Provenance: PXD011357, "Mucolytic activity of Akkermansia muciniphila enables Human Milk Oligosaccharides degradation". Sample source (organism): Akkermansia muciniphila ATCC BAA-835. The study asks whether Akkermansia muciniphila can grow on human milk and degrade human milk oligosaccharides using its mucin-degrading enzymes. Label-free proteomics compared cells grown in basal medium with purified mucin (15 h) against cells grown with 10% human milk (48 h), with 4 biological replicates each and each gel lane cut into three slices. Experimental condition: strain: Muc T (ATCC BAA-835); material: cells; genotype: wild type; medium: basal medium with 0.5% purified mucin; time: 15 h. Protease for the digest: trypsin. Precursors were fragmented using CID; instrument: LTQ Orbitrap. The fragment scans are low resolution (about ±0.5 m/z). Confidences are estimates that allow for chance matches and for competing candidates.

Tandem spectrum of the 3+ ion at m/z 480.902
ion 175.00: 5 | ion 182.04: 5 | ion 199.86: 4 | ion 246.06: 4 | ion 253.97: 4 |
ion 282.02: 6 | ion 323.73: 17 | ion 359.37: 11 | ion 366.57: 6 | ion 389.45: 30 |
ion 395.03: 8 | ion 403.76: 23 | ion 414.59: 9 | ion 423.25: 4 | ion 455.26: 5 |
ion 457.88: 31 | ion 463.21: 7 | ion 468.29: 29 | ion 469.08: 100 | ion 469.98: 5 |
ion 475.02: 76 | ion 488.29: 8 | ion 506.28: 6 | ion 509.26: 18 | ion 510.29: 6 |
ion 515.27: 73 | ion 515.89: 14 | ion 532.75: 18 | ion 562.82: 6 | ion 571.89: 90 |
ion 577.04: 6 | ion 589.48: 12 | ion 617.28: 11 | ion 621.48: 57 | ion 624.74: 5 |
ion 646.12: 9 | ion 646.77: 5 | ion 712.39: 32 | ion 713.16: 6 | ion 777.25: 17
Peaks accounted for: 175.00 y(1), 246.06 y(2), 359.37 y(3), 488.29 y(4), 617.28 y(5), 777.25 y(6), 389.45 y(6)++, 457.88 y(7)++, 515.27 y(8)++, 571.89 y(9)++, 621.48 y(10)++, 414.59 y(10)+++, 506.28 y(8)-H2O++, 562.82 y(9)-H2O++, 182.04 b(2)-H2O, 509.26 b(5)-H2O, 323.73 b(6)-H2O++, 403.76 b(7)-H2O++, 468.29 b(8)-H2O++, 532.75 b(9)-H2O++, 589.48 b(10)-H2O++, 475.02 precursor-H2O+++
Proposed sequence: QAVLDHC(+57.02)EELAR
P(correct): 99%
Lower-ranked matches: none
Calculated monoisotopic mass: 1439.6827 Da | Backbone bonds with an ion: 10 of 11 | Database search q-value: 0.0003 | Neutral mass: 1439.684 Da | Order not shown by the fragments: Q1-A2